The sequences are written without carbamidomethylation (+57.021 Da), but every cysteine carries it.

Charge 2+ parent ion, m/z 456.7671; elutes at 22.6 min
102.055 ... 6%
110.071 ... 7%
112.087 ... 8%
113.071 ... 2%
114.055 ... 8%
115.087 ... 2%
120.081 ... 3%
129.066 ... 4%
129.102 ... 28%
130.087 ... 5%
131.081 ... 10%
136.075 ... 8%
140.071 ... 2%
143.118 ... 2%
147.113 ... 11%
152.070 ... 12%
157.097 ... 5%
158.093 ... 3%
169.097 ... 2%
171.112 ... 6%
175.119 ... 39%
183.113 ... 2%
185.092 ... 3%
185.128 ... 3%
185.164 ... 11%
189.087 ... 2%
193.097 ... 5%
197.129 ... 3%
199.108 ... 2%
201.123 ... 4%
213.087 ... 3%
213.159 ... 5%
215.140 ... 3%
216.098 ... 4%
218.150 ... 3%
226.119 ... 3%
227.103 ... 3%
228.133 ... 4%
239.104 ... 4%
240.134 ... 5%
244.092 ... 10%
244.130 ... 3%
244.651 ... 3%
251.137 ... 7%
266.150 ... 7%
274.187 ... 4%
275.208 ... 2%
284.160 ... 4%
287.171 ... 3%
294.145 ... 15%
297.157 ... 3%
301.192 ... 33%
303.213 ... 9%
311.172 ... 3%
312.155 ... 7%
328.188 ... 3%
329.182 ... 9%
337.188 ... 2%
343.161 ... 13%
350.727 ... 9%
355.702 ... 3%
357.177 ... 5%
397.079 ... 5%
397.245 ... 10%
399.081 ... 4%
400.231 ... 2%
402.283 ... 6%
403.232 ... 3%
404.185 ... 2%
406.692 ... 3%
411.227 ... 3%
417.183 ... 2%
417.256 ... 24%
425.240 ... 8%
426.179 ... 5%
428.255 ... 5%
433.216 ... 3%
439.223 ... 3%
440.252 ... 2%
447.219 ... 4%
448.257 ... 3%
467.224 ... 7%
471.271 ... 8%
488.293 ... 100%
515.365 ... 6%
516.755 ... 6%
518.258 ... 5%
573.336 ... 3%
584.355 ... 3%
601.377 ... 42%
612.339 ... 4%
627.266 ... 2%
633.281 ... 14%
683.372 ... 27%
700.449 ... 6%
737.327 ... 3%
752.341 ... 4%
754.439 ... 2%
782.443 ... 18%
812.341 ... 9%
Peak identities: 112.087 = imm R-NH3 | 158.093 = y1-NH3 | 175.119 = y1 | 183.113 = int. TV-H2O | 185.092 = a2 | 185.128 = int. IA | 185.164 = int. VI-CO | 201.123 = int. TV | 213.087 = b2 | 213.159 = int. VI | 244.651 = y4^2 | 284.160 = a3 | 294.145 = b3-H2O | 301.192 = y5^2 | 303.213 = y2 | 312.155 = b3 | 350.727 = y6^2 | 397.245 = a4 | 400.231 = y3-NH3 | 417.256 = y3 | 425.240 = b4 | 448.257 = parent-NH3^2 | 471.271 = y4-NH3 | 488.293 = y4 | 584.355 = y5-NH3 | 601.377 = y5 | 700.449 = y6
Plausible peptides: {"(-17.03)-QTVIANKR": 0.99}
Precursor error: +0.9 ppm | Protein match: Branched-chain-amino-acid aminotransferase (AXG93_3719s1140, A0A176VQ00) | Location: 205-212 | Neutral mass: 911.520 Da

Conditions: The sample is from Marchantia polymorpha. Conditions of this sample: run type: fraction series; material: thallus with rhizoids; pooled conditions: Tak-1, Tak-2, Mpfer-1, Mpmri-1; extract: strong cation exchange fractionation; fraction: SCX fraction 8. Protease: trypsin. These are HCD spectra acquired on Q Exactive Plus.